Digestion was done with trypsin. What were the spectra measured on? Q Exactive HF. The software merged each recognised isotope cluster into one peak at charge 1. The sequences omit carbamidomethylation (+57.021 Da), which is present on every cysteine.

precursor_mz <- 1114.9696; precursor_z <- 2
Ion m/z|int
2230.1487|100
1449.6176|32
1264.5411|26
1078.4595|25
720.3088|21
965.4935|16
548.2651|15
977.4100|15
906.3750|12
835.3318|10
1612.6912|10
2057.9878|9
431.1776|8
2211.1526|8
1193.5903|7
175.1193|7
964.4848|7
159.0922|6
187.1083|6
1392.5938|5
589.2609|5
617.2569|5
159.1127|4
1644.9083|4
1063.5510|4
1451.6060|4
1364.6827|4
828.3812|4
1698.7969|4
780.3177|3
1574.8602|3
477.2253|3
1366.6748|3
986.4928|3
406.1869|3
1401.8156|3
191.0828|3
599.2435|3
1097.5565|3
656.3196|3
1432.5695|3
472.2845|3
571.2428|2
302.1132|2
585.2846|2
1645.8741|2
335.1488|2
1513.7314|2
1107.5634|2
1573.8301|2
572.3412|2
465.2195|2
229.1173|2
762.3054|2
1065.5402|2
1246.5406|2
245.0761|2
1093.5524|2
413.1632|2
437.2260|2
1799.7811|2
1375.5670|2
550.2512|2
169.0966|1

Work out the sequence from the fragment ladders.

A precursor at m/z 1114.9696 with charge 2+ means a neutral mass of 2227.925 Da.

y ions: C-terminus first, starting mass water plus a proton (19.018):
y1 175.1193: +156.1015 = R
y2 335.1488: +160.0295 = C(+57.02)
y3 406.1869: +71.0381 = A
y4 477.2253: +71.0384 = A
y5 548.2651: +71.0398 = A
y7 720.3088: +172.0437 = possibly D + G (order not shown)
y8 835.3318: +115.0230 = D
y9 906.3750: +71.0432 = A
y10 977.4100: +71.0350 = A
y11 1078.4595: +101.0495 = T
y12 1264.5411: +186.0816 = W
y13 1392.5938: +128.0527 = Q
y14 1449.6176: +57.0238 = G
y15 1612.6912: +163.0736 = Y
Subtracting the last y ion from MH+: 616.24 = residues left unassigned

b ladder, starting at 1.007 for a proton, read from the N-terminus:
b2 187.1083: +186.1010 = possibly S + V (order not shown)
b4 431.1776: +244.0693 = possibly D + E, or M(+15.99) + P (order not shown)
b5 617.2569: +186.0793 = W
b6 780.3177: +163.0608 = Y

Putting the steps together: <gap 186.1010><gap 244.0693>WYGQWTAAD<gap 172.0437>AAACR. This is not a full sequence.

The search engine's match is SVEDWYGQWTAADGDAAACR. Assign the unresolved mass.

The gap of 186.1010 is SV, calculated 186.100.
The gap of 244.0693 is ED, calculated 244.070.
The gap of 172.0437 is GD, calculated 172.048.
Peptide mass: 2227.923 Da (calculated).

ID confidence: 99%
Marked peaks: [(175.12, "y_1+"), (335.15, "y_2+"), (406.19, "y_3+"), (477.23, "y_4+"), (548.27, "y_5+"), (720.31, "y_7+"), (835.33, "y_8+"), (906.38, "y_9+"), (977.41, "y_10+"), (1078.46, "y_11+"), (1264.54, "y_12+"), (1392.59, "y_13+"), (1449.62, "y_14+"), (1612.69, "y_15+"), (187.11, "b_2+"), (431.18, "b_4+"), (617.26, "b_5+"), (780.32, "b_6+"), (1246.54, "y_12-H2O+"), (1375.57, "y_13-NH3+"), (169.10, "b_2-H2O+"), (413.16, "b_4-H2O+"), (599.24, "b_5-H2O+"), (762.31, "b_6-H2O+"), (159.11, "a_2+"), (589.26, "a_5+"), (229.12, "int. VE"), (245.08, "int. ED"), (302.11, "int. DW"), (159.09, "immonium W")]